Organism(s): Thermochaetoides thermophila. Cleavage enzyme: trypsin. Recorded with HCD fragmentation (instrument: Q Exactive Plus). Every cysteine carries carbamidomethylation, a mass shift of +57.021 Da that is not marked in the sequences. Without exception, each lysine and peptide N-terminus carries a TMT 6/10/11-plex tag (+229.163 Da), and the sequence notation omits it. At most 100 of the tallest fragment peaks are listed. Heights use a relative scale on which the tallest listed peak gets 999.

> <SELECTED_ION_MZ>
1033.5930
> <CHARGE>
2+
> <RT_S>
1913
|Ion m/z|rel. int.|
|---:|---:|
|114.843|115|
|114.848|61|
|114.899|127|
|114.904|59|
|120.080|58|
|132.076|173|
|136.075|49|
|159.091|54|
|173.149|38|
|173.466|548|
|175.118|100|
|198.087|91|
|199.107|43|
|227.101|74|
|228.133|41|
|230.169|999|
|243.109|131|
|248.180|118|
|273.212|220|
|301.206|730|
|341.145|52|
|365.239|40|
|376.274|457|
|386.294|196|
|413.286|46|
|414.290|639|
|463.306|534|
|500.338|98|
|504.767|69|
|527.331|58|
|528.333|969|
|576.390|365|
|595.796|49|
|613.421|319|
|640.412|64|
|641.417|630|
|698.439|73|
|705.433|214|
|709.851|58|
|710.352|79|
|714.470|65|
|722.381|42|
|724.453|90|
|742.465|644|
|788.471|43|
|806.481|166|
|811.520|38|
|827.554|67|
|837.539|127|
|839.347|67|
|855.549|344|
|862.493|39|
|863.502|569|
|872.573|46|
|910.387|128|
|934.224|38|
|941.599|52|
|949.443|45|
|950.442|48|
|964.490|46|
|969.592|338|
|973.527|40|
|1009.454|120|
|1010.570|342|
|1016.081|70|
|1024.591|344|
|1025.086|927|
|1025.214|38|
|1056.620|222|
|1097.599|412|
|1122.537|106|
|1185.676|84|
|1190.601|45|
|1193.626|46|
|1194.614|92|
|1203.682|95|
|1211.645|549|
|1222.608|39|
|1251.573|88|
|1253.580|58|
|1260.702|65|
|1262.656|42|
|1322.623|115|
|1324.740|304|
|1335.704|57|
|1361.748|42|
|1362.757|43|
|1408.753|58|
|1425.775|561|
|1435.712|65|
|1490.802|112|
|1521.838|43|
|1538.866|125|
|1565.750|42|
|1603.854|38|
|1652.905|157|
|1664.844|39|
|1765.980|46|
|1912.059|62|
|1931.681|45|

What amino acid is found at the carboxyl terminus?
Lysine, i.e. K.

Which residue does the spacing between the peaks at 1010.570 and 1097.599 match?
The interval measures 87.029 and matches serine (S), residue mass 87.032.

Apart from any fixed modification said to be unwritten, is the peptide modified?
Nope.

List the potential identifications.
AINITLNSFGTELSK
Confidence: confident, 99%

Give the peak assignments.
F immonium (120.08); int IN (228.13); tag ion (230.17); a1 (273.21); b1 (301.21); y1 (376.27); a2 (386.29); b2 (414.29); y2 (463.31); a3 (500.34); b3 (528.33); y3 (576.39); a4 (613.42); b4 (641.42); y4 (705.43); a5 (714.47); b5-H2O (724.45); b5 (742.47); y5-H2O (788.47); y5 (806.48); a6 (827.55); b6-H2O (837.54); b6 (855.55); y6 (863.50); a7 (941.60); b7 (969.59); y7 (1010.57); parent-H2O^2 (1024.59); parent-NH3^2 (1025.09); b8 (1056.62); y8 (1097.60); b9-H2O (1185.68); y9-H2O (1193.63); y9-NH3 (1194.61); b9 (1203.68); y9 (1211.65); b10 (1260.70); b11 (1361.75); b11 isotope (1362.76); y11-NH3 (1408.75); y11 (1425.78); b12 (1490.80); y12-NH3 (1521.84); y12 (1538.87); y13 (1652.91); y14 (1765.98)

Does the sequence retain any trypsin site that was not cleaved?
The peptide contains none.